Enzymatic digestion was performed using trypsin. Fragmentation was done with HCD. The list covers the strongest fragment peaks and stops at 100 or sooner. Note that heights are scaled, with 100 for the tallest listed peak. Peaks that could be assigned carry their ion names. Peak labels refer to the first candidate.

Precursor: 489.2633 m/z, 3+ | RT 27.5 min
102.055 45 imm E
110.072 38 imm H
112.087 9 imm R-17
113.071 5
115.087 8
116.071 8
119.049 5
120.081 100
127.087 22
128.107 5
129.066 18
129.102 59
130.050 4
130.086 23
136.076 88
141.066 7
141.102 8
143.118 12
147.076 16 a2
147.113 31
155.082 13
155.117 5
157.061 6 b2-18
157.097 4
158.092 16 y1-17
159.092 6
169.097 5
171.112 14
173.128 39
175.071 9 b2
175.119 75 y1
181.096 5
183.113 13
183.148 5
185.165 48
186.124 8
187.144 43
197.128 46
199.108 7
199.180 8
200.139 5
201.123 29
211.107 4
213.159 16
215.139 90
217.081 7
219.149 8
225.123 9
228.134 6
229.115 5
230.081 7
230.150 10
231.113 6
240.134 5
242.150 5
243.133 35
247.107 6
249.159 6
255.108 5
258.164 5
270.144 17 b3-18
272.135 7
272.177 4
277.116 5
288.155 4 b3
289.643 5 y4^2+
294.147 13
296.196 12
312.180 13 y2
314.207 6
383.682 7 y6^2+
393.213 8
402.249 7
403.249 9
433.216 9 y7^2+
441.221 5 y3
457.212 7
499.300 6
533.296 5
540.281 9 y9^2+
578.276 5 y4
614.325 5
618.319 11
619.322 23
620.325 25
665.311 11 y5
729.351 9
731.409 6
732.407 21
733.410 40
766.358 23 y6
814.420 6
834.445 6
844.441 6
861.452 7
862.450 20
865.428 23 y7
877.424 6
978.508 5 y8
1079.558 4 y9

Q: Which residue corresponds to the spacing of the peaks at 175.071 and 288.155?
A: With a residue mass of 113.084, leucine or isoleucine (L/I) matches the gap of 113.084.

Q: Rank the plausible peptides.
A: SSLVTIVTSHEHR
Assignment confidence: near certain